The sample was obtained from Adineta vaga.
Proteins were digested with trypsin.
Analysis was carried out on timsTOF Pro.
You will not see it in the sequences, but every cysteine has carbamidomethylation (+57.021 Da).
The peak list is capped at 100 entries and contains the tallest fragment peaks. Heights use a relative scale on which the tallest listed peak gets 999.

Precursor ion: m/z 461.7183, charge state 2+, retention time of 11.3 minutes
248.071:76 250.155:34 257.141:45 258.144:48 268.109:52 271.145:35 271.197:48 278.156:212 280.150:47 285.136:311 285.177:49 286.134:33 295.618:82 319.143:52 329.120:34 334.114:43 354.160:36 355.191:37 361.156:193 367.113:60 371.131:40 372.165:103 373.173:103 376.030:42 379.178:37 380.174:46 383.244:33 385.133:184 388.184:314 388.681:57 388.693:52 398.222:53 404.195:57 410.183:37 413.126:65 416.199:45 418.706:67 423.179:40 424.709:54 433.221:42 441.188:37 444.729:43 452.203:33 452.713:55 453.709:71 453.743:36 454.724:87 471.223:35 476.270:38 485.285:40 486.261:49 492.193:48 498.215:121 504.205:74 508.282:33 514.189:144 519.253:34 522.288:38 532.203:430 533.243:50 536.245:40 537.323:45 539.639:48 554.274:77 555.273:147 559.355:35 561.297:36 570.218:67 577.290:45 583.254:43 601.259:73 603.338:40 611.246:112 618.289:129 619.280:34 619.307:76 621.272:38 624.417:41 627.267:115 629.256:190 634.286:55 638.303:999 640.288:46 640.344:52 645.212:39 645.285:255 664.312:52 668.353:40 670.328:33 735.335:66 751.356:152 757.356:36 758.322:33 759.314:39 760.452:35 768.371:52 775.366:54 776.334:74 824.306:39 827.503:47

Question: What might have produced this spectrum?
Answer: FHSCLMK - very high, 98%

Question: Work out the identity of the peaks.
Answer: y2 = 278.16; y5 = 638.30; y6 = 775.37; y6²⁺ = 388.18; b2 = 285.14; b3 = 372.17; b4 = 532.20; b5 = 645.29; b6 = 776.33; y5-NH3 = 621.27; y6-H2O = 757.36; y6-H2O²⁺ = 379.18; b3-H2O = 354.16; b4-H2O = 514.19; b5-H2O = 627.27; b6-H2O = 758.32; a2 = 257.14; a4 = 504.21; prec-H2O²⁺ = 452.71; internal SC = 248.07; internal SCL = 361.16; internal HSC = 385.13; internal HSCL = 498.22

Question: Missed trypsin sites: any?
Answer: There are none.